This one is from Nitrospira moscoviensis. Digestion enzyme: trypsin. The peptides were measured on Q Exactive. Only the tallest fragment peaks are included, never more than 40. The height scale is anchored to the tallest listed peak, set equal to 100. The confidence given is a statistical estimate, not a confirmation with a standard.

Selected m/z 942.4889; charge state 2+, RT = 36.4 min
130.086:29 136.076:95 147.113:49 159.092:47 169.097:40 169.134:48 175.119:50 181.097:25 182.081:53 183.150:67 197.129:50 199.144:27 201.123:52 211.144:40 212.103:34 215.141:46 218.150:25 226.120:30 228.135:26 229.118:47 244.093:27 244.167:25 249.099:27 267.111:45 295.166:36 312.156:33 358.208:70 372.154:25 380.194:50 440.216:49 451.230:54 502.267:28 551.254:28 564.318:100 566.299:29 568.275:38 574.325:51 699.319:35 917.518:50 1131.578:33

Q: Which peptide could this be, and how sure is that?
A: EHIALPVNEQMVVELY [0.99]

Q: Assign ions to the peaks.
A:
136.076 → imm. Y
182.081 → y1
249.099 → b2-H2O
267.111 → b2
295.166 → y2
372.154 → internal NEQ
380.194 → b3
440.216 → internal PVNE
451.230 → b4
502.267 → b9^2
564.318 → b5
566.299 → b10^2
568.275 → internal PVNEQ
699.319 → internal PVNEQM
1131.578 → b10

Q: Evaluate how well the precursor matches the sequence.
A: Error in ppm: +7.1 (calculated m/z 942.4822).

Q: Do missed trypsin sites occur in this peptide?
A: No missed sites.